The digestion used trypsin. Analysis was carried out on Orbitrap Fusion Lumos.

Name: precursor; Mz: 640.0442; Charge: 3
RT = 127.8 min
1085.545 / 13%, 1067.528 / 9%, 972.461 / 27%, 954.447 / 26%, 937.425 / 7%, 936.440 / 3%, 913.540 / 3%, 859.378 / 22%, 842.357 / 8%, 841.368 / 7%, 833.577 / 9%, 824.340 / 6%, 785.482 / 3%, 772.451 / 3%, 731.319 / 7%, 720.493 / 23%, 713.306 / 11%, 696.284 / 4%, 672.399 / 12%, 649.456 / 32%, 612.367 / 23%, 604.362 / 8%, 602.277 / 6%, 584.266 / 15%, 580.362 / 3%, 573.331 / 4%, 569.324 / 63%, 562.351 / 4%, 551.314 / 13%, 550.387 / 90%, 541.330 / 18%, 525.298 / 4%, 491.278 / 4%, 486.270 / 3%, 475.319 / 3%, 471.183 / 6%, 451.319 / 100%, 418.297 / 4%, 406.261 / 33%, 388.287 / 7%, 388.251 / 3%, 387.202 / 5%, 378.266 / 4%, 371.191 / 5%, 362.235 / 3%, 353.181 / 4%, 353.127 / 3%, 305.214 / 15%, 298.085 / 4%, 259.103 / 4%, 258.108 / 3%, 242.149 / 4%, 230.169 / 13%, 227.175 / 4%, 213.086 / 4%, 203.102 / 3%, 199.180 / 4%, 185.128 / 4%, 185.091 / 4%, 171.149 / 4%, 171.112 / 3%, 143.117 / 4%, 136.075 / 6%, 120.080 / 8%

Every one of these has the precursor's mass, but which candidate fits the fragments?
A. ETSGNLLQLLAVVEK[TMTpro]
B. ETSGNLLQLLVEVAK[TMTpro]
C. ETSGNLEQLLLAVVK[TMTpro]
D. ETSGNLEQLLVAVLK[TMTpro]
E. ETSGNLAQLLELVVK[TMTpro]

Selected: C, ETSGNLEQLLLAVVK[TMTpro]. Ion types: b and y; matched: 3 for A, 2 for B, 10 for C, 7 for D and 4 for E.

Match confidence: 0.99
Peak identities: 451.319: y1 | 550.387: y2 | 649.456: y3 | 720.493: y4 | 833.577: y5 | 602.277: b6 | 731.319: b7 | 859.378: b8 | 972.461: b9 | 1085.545: b10 | 213.086: b2-H2O | 471.183: b5-H2O | 584.266: b6-H2O | 713.306: b7-H2O | 841.368: b8-H2O | 842.357: b8-NH3 | 954.447: b9-H2O | 1067.528: b10-H2O | 203.102: a2 | 143.117: int. AV-CO | 171.112: int. AV | 185.128: int. LA | 199.180: int. LL-CO | 227.175: int. LL | 242.149: int. QL | 258.108: int. EQ | 259.103: int. SGN | 353.181: int. LEQ-H2O | 371.191: int. LEQ | 305.214: cleaved tag